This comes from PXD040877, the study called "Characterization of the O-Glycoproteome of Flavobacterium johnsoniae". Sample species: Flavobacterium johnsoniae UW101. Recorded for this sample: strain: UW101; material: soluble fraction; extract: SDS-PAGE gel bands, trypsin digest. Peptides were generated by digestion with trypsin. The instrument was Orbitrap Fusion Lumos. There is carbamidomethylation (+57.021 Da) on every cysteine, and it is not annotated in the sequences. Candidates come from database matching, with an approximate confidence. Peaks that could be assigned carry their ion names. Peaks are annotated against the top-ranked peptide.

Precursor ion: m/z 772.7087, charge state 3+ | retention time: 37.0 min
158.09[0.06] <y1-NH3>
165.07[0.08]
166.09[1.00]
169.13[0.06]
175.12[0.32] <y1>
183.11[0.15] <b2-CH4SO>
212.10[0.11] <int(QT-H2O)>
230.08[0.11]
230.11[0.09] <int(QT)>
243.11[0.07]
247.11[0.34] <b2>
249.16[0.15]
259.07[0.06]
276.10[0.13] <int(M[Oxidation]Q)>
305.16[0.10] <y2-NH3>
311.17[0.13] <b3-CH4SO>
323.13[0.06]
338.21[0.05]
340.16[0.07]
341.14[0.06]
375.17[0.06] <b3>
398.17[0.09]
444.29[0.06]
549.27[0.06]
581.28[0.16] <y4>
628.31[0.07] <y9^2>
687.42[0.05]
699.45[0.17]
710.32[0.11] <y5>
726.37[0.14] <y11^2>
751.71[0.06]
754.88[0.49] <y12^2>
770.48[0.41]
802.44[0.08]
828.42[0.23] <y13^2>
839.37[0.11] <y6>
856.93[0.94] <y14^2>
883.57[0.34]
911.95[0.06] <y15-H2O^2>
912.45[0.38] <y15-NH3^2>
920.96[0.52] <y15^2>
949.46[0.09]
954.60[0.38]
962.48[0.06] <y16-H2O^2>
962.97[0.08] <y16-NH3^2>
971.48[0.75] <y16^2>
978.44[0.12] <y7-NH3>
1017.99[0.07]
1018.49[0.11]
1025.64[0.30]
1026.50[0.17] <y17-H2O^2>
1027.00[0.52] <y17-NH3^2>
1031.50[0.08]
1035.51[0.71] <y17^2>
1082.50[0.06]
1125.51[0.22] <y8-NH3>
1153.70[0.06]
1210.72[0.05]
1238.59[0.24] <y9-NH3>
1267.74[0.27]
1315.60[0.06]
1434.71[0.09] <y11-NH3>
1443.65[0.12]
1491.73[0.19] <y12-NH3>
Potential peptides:
- VM[Oxidation]QTQGFGPVLFREECVFR [confident, 99%]
Modified residues: oxidation on M2; Backbone bonds with an ion: 12 of 18; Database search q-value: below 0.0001; Protein: Thioesterase-like protein (Fjoh_2629, A5FGK9); Protein positions: 47-65; Observed mass: 2315.104 Da